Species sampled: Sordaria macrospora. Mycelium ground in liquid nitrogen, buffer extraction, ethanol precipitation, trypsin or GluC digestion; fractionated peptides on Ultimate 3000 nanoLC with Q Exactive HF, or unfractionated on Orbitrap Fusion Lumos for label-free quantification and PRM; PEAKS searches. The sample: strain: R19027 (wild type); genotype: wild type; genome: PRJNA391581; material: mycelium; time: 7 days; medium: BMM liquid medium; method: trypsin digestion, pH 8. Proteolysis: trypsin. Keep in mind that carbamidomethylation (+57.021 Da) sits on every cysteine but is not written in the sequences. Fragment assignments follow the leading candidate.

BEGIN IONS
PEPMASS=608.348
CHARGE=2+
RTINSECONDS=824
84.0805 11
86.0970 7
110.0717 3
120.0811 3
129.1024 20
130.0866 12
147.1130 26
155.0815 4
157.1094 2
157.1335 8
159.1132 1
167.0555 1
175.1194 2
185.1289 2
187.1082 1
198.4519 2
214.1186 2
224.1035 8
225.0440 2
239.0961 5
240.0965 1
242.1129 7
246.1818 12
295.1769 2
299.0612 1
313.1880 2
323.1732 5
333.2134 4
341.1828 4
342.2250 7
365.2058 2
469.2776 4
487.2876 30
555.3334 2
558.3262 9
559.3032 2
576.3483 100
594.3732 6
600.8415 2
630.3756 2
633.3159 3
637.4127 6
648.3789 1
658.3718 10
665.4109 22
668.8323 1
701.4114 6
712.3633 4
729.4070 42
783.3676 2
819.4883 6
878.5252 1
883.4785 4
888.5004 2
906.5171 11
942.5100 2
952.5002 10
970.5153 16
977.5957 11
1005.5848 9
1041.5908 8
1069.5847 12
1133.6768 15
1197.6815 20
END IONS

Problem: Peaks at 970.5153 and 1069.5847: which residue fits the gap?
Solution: The observed gap, 99.0694, agrees with the residue mass of valine (V), 99.0684.

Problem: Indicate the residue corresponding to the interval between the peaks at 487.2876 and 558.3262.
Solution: gap=71.0386; residue=alanine (A); residue mass=71.0371

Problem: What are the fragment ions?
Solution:
* 147.1130 = y1
* 246.1818 = y2
* 333.2134 = y3
* 487.2876 = y5
* 558.3262 = y6
* 559.3032 = b5
* 658.3718 = b6
* 729.4070 = b7
* 365.2058 = b7++
* 883.4785 = b9
* 970.5153 = b10
* 1069.5847 = b11
* 129.1024 = y1-H2O
* 130.0866 = y1-NH3
* 469.2776 = y5-H2O
* 594.3732 = b6-CH4SO
* 665.4109 = b7-CH4SO
* 819.4883 = b9-CH4SO
* 906.5171 = b10-CH4SO
* 952.5002 = b10-H2O
* 1005.5848 = b11-CH4SO
* 630.3756 = a6
* 701.4114 = a7
* 1041.5908 = a11
* 576.3483 = parent-CH4SO++
* 224.1035 = int PGS-H2O
* 242.1129 = int PGS
* 341.1828 = int PGSV
* 84.0805 = immonium K-NH3

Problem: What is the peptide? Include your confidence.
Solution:
  RGM[Oxidation]VVVAPGSVK: 0.99

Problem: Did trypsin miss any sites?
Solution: 1: after R1.